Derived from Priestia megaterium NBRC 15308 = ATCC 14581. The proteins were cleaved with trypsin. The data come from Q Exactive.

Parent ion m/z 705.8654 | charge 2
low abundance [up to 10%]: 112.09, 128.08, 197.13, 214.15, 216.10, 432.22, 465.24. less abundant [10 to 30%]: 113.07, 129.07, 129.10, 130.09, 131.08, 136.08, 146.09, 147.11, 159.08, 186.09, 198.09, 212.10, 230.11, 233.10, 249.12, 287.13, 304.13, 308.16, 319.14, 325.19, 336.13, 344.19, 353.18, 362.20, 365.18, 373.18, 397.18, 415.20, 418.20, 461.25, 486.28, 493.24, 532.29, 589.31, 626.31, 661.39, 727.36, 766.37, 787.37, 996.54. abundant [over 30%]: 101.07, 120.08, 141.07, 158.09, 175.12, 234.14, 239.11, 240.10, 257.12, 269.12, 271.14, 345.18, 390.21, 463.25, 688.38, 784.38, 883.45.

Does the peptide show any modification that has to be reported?
The answer is no.

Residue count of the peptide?
Number of residues: 13.

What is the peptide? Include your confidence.
GTQQIVGTYTQSK (0.99)

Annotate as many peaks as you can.
y1 at 147.11, y2 at 234.14, y3 at 362.20, y4 at 463.25, y5 at 626.31, y6 at 727.36, y7 at 784.38, y8 at 883.45, y9 at 996.54, b2 at 159.08, b3 at 287.13, b4 at 415.20, y1-H2O at 129.10, y1-NH3 at 130.09, y3-H2O at 344.19, y3-NH3 at 345.18, y7-H2O at 766.37, b2-H2O at 141.07, b3-H2O at 269.12, b4-H2O at 397.18, a2 at 131.08, imm. Q at 101.07, imm. Y at 136.08

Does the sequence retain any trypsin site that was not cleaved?
No site was missed.

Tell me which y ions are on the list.
y1, y2, y3, y4, y5, y6, y7, y8 and y9.